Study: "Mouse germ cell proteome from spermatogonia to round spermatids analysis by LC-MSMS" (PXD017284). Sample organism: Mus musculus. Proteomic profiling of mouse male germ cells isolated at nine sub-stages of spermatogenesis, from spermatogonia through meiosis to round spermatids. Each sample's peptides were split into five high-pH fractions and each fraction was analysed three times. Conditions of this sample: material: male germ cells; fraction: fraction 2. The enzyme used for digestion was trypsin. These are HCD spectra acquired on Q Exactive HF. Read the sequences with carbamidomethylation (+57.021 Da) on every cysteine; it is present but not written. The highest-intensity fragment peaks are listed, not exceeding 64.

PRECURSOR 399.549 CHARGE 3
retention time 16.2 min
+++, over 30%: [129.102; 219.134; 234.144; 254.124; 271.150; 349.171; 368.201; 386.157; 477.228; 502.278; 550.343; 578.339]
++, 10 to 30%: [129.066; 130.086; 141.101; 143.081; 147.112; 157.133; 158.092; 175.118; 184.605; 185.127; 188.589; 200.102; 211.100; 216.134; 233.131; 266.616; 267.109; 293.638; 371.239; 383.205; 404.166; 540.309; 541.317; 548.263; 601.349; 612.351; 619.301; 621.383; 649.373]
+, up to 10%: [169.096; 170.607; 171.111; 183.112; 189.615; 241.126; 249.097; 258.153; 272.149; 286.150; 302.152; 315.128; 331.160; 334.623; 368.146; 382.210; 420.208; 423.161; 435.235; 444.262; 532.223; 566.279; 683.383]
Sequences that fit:
1. NRPPLAAGAN[Deamidated]SK [near certain, 99%]
Matched intensity: 62%
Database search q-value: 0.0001
Organism: Mus musculus
Neutral mass: 1195.625 Da
Stretches of unproven order: N1-R2
Identified fragments: AG internal 129.07 | y1-H2O 129.10 | y1-NH3 130.09 | AA internal 143.08 | y1 147.11 | LA-CO internal 157.13 | b3^2 184.61 | LA internal 185.13 | AAG internal 200.10 | y2-H2O 216.13 | b4^2 233.13 | y2 234.14 | b2-NH3 254.12 | b2 271.15 | AGAN[Deamidated] internal 315.13 | y3-H2O 331.16 | y3 349.17 | b3 368.20 | y4 420.21 | y5 477.23 | y6 548.26 | a5 550.34 | b5 578.34 | y7 619.30 | a6 621.38 | b6 649.37